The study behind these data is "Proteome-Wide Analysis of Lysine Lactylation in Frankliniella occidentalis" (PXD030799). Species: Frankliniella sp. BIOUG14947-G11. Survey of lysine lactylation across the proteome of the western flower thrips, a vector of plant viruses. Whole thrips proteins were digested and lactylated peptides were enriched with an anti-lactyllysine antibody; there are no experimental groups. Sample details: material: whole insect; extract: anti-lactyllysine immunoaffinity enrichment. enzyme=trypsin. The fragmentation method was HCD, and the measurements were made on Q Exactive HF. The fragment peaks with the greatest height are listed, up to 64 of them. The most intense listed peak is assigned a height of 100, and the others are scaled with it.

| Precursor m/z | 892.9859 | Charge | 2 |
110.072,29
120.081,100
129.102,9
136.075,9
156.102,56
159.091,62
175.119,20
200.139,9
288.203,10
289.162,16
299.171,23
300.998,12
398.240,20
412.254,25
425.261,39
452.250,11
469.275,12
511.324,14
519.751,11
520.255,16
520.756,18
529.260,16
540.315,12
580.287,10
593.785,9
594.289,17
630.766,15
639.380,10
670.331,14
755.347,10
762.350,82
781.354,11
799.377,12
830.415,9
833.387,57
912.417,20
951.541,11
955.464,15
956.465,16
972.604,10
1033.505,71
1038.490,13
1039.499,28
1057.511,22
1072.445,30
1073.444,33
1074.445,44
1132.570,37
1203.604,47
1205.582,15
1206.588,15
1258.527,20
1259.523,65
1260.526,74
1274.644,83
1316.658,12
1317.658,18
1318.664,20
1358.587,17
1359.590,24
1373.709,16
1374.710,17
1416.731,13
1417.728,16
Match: IGLQVAAVK[+72.0211]APGFGDNR, 90%
Chemical formula: C79H129N23O24 | Precursor error: -0.5 ppm | Matched intensity: 39% | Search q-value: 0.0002 | From protein: Heat shock protein 60 (hsp60, I6ZGD4) | Residues: 289-305 | Observed mass: 1783.957 Da | Order taken from the database: I1-Q4, P11-D15
Interpreted peaks: 120.081: immonium F | 175.119: y(1) | 289.162: y(2) | 299.171: int GLQ | 398.240: int GLQV | 412.254: b(4) | 511.324: b(5) | 593.785: y(11)-NH3 2+ | 762.350: y(7) | 833.387: y(8) | 1033.505: y(9) | 1132.570: y(10) | 1203.604: y(11) | 1274.644: y(12) | 1373.709: y(13) | 1374.710: y(13) 13C